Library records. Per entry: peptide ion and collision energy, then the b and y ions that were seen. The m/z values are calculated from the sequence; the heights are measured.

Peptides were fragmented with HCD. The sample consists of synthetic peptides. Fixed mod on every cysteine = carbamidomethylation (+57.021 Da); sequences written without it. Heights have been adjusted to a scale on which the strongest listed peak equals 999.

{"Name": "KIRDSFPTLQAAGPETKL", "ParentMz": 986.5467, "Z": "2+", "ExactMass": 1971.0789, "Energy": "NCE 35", "x": [242.186, 260.197, 361.245, 398.287, 490.287, 513.314, 529.803, 587.340, 593.833, 600.346, 629.351, 644.361, 664.870, 693.380, 715.398, 730.393, 747.415, 786.436, 806.428, 844.468, 856.952, 865.957, 914.494, 920.999, 922.499, 945.515, 1027.578, 1058.599, 1128.626, 1186.658, 1225.679, 1257.695, 1328.732, 1385.754, 1611.849], "intensity": [44, 999, 843, 311, 67, 333, 222, 621, 466, 200, 400, 843, 178, 133, 422, 155, 888, 466, 89, 89, 67, 67, 155, 289, 67, 222, 89, 488, 67, 644, 178, 533, 621, 599, 67], "annotation": ["b2", "y2", "y3", "b3", "y4", "b4", "b9++", "y5", "b10++", "b5", "b11++", "y6", "b12++", "b13++", "y7", "y14++", "b6", "y8", "b15++", "b7", "b16++", "y16++", "y9", "b17++", "y17++", "b8", "y10", "b9", "y11", "b10", "y12", "b11", "b12", "b13", "b15"]}

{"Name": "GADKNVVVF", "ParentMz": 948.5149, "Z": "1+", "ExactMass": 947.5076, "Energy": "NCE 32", "x": [244.093, 372.188, 486.231, 585.299, 684.367, 783.436], "intensity": [50, 250, 769, 999, 699, 300], "annotation": ["b3", "b4", "b5", "b6", "b7", "b8"]}

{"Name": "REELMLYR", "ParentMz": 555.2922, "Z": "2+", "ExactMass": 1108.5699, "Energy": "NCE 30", "x": [175.119, 286.151, 338.182, 415.194, 451.266, 528.278, 582.307, 659.318, 695.391, 772.402, 824.433, 935.466, 953.476], "intensity": [999, 60, 30, 250, 60, 160, 100, 539, 350, 839, 350, 669, 529], "annotation": ["y1", "b2", "y2", "b3", "y3", "b4", "y4", "b5", "y5", "b6", "y6", "b7", "y7"]}

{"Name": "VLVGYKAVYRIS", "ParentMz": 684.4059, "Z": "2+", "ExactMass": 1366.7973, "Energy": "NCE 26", "x": [213.160, 312.228, 369.250, 375.235, 418.753, 500.285, 528.795, 532.313, 538.298, 575.343, 578.330, 631.885, 634.872, 637.367, 660.408, 708.404, 731.445, 830.513, 836.499, 993.577, 999.562, 1056.584, 1155.652, 1268.736], "intensity": [450, 70, 80, 50, 30, 30, 360, 90, 150, 250, 999, 230, 350, 170, 30, 549, 100, 70, 390, 30, 160, 470, 370, 20], "annotation": ["b2", "b3", "b4", "y3", "y7++", "y8++", "y9++", "b5", "y4", "b10++", "y10++", "b11++", "y11++", "y5", "b6", "y6", "b7", "b8", "y7", "b9", "y8", "y9", "y10", "y11"]}

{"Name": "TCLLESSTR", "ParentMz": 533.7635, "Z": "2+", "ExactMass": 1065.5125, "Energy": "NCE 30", "x": [175.119, 262.086, 276.167, 363.199, 375.170, 450.231, 483.240, 488.254, 579.273, 692.357, 805.441, 965.472], "intensity": [60, 649, 20, 50, 270, 280, 50, 30, 599, 849, 999, 50], "annotation": ["y1", "b2", "y2", "y3", "b3", "y4", "y8++", "b4", "y5", "y6", "y7", "y8"]}

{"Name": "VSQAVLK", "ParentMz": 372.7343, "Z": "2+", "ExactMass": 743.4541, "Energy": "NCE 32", "x": [147.113, 187.108, 260.197, 315.166, 359.265, 386.203, 430.302, 558.361, 645.393], "intensity": [330, 190, 529, 20, 190, 400, 310, 170, 999], "annotation": ["y1", "b2", "y2", "b3", "y3", "b4", "y4", "y5", "y6"]}

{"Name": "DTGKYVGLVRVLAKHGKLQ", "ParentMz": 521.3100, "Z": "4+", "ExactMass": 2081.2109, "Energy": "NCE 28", "x": [147.076, 217.082, 260.160, 291.672, 355.719, 388.255, 402.198, 445.277, 473.637, 506.659, 546.654, 561.014, 565.262, 565.662, 582.336, 594.840, 603.712, 608.360, 622.719, 646.055, 651.382, 656.402, 664.330, 686.901, 709.951, 750.948, 759.486, 841.017], "intensity": [146, 80, 27, 999, 40, 13, 27, 280, 27, 67, 160, 346, 40, 13, 240, 27, 80, 40, 426, 133, 53, 27, 27, 160, 93, 400, 53, 53], "annotation": ["y1", "b2", "y2", "y5++", "y6++", "y3", "b4", "y4", "y13+++", "y14+++", "b15+++", "y15+++", "b5", "b16+++", "y5", "b11++", "y16+++", "b17+++", "y17+++", "b18+++", "b12++", "y18+++", "b6", "b13++", "y13++", "b14++", "y14++", "y15++"]}